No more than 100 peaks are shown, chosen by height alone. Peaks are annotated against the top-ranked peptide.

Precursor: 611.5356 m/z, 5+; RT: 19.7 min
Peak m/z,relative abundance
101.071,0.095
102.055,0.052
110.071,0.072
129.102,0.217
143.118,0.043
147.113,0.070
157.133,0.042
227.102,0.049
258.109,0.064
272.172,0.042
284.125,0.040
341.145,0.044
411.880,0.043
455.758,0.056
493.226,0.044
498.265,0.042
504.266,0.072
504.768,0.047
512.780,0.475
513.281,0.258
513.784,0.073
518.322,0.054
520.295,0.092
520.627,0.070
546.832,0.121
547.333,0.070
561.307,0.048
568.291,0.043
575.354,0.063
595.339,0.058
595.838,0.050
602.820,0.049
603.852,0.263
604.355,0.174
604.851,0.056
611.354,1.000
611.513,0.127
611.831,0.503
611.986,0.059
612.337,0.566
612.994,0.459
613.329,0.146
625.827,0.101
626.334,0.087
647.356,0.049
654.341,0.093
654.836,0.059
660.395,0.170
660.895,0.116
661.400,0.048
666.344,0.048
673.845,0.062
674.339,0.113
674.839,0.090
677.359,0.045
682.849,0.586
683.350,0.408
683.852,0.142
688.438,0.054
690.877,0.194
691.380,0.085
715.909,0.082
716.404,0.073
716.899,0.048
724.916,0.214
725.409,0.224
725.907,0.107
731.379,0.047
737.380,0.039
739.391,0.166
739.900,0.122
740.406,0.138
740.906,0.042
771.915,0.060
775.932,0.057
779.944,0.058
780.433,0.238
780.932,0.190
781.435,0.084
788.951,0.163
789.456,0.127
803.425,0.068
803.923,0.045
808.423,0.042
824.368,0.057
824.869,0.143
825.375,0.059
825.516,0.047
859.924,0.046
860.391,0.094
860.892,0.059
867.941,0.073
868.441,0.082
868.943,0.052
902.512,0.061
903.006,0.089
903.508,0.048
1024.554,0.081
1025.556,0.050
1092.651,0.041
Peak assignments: y1 +K 147.11, y5 575.35, y6 +I 688.44, y9++ +PIH 518.32, y10 +G 1092.65, y10++ 546.83, y11++ +N 603.85, y12++ +I 660.40, y13++ +E 724.92, y14++ +Q 788.95, y17++ +GGI 902.51, b8++ 455.76, b9 +N 1024.55, b9++ 512.78, b10++ +P 561.31, b11++ +E 625.83, b12++ +G 654.34, b13++ +G 682.85, b14++ +I 739.39, b15++ +Q 803.43, b16++ +E 867.94, y1-H2O 129.10, y11-NH3++ 595.34, y13-H2O++ 715.91, y14-H2O++ 779.94, y14-NH3++ 780.43, b9-NH3++ 504.27, b13-H2O++ 673.85, b13-NH3++ 674.34, int(PE) 227.10, int(EQ) 258.11, int(PEG) 284.13, int(NPE) 341.15, immonium Q 101.07, immonium E 102.06, immonium H 110.07, b9-NH3++ iso1 504.77, b9++ iso1 513.28, b9++ iso2 513.78, y10++ iso1 547.33, y11-NH3++ iso1 595.84, y11++ iso1 604.36, b12++ iso1 654.84, y12++ iso1 660.90, y12++ iso2 661.40, b13-NH3++ iso1 674.84, b13++ iso1 683.35, b13++ iso2 683.85, y13-H2O++ iso1 716.40, y14-NH3++ iso1 780.93, y14-NH3++ iso2 781.44, y14++ iso1 789.46, b15++ iso1 803.92, b16++ iso1 868.44, b16++ iso2 868.94, b9 iso1 1025.56
Leading candidate: KAVRPTEQNPEGGIQEINGPIHISNVKK [high, 99%]
Modified residues: none | Formula: C132H221N41O42 | Precursor error: -0.1 ppm | Share of listed intensity explained: 54% | Cleavages seen: 15 of 27 | Protein: Large ribosomal subunit protein uL24 (rplX, B2UQM2) | Stretches of unproven order: K1-Q8, P20-H22, S24-K27

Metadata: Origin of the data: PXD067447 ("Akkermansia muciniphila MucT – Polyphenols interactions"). Species of origin: Akkermansia muciniphila ATCC BAA-835. Recorded for this sample: strain: MucT (ATCC BAA-835); material: cells; medium: basal medium; treatment: vehicle control; time: 21 h. The sample was digested using trypsin. Setup: Orbitrap Exploris 480, HCD.